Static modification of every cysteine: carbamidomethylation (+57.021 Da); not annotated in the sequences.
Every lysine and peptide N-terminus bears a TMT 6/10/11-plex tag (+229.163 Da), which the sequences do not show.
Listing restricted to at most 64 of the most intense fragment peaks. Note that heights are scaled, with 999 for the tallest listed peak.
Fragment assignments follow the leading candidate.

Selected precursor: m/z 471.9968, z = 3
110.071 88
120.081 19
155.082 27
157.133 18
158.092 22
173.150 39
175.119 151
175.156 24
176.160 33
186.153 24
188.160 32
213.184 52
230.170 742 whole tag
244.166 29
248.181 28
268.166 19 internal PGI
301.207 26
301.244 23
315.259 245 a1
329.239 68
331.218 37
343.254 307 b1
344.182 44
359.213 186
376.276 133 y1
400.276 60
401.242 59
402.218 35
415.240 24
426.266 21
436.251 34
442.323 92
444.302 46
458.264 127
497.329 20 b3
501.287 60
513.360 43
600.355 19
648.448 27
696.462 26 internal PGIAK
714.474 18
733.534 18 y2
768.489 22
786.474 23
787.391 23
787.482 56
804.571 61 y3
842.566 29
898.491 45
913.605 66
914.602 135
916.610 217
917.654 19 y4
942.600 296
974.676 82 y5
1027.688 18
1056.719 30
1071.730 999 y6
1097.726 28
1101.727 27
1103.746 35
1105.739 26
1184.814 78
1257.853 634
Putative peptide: LPGIAKK
Certainty: confident
Mods: only the fixed ones
Chemical formula: C58[13C]12H123N12[15N]3O14
Calculated mass: 1412.9688 Da
Precursor mass error: -0.1 ppm
Cleavages seen: 6 of 6
From protein: Reticulon-3 (RTN3, O95197)
Residues: 1023-1029
Species: Homo sapiens
Measured neutral mass: 1412.969 Da
Order taken from the database: none

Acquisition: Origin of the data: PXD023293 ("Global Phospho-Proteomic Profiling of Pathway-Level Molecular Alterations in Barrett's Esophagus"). Organism: Homo sapiens. Experimental condition: material: esophageal biopsy; multiplexed: Barrett's esophagus, paired adjacent normal and non-Barrett's control biopsies. Proteolysis: trypsin. Mass spectrometer used: Q Exactive HF-X. Charge deconvolution was applied to those fragments whose charge was readable.